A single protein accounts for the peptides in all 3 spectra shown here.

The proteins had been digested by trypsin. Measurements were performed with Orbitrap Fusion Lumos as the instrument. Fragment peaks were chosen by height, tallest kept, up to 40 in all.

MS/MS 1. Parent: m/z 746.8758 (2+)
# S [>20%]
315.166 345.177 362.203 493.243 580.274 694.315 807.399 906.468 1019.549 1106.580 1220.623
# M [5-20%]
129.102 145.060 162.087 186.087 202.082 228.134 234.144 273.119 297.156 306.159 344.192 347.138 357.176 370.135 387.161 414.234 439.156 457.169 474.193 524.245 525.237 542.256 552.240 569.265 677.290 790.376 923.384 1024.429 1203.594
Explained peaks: 807.40 -> y7 | 906.47 -> y8 | 694.32 -> y6 | 580.27 -> y5 | 1019.55 -> y9 | 1106.58 -> y10 | 1220.62 -> y11 | 315.17 -> NSL internal | 362.20 -> y3 | 345.18 -> y3-NH3 | 493.24 -> y4 | 273.12 -> b3 | 234.14 -> y2 | 344.19 -> y3-H2O | 677.29 -> y6-NH3 | 145.06 -> b2 | 202.08 -> NS internal | 414.23 -> NSLV internal | 228.13 -> IN internal | 1203.59 -> y11-NH3 | 129.10 -> y1-H2O | 474.19 -> b5 | 370.14 -> b4-NH3 | 347.14 -> SMQ internal | 297.16 -> NSL-H2O internal | 186.09 -> GQ internal | 387.16 -> b4 | 457.17 -> b5-NH3 | 790.38 -> y7-NH3 | 569.27 -> b6-H2O
Likeliest peptide: SGQNSLVINSMQSK
Assignment confidence: 99%
Runners-up: none

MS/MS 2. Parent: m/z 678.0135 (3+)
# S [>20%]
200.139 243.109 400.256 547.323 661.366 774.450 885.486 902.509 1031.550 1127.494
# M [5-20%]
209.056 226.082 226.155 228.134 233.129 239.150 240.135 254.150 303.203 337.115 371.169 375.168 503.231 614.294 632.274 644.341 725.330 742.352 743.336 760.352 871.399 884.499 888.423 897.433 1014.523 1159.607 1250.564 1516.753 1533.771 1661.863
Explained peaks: 400.26 -> y4 | 774.45 -> y7 | 661.37 -> y6 | 902.51 -> y8 | 200.14 -> LN-CO internal | 547.32 -> y5 | 885.49 -> y8-NH3 | 1031.55 -> y9 | 243.11 -> b2 | 226.08 -> b2-NH3 | 1533.77 -> y13 | 254.15 -> PGV internal | 371.17 -> b3 | 303.20 -> y3 | 375.17 -> PYN internal | 644.34 -> y6-NH3 | 1516.75 -> y13-NH3 | 1014.52 -> y9-NH3 | 742.35 -> b6-NH3 | 228.13 -> LN internal | 1661.86 -> y14 | 226.16 -> KP internal | 1159.61 -> y10
Likeliest peptide: NQQKPYNQEQLNFPGVK
Assignment confidence: 99%
Runners-up: none

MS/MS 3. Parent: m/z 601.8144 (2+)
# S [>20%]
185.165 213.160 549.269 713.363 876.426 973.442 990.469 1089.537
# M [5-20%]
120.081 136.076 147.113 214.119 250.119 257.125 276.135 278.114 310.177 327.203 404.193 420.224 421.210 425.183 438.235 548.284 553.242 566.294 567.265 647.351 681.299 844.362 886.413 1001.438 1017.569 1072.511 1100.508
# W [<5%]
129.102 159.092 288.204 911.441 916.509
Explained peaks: 990.47 -> y7 | 185.17 -> a2 | 713.36 -> y5 | 876.43 -> y6 | 213.16 -> b2 | 1089.54 -> y8 | 973.44 -> y7-NH3 | 549.27 -> y4-NH3 | 421.21 -> y3-NH3 | 250.12 -> NY-CO internal | 425.18 -> NYF internal | 438.24 -> y3 | 566.29 -> y4 | 278.11 -> NY internal | 327.20 -> b3 | 404.19 -> FQQ internal | 310.18 -> y2 | 276.14 -> FQ internal | 420.22 -> y3-H2O | 548.28 -> y4-H2O | 1072.51 -> y8-NH3 | 553.24 -> NYFQ internal | 214.12 -> VN internal | 147.11 -> y1 | 120.08 -> F immonium | 136.08 -> Y immonium | 257.13 -> QQ internal | 129.10 -> y1-H2O
Likeliest peptide: IVNYFQQYK
Assignment confidence: 99%
Runners-up: none

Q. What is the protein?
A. Hemocyanin C-terminal domain-containing protein (g.21748, A0A1B6F5E8, Cuerna arida).

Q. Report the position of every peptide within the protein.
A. IVNYFQQYK (7-15), NQQKPYNQEQLNFPGVK (16-32), SGQNSLVINSMQSK (133-146).

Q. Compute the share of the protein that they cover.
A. Residues covered: 40; residues in the protein: 268; coverage: 15%.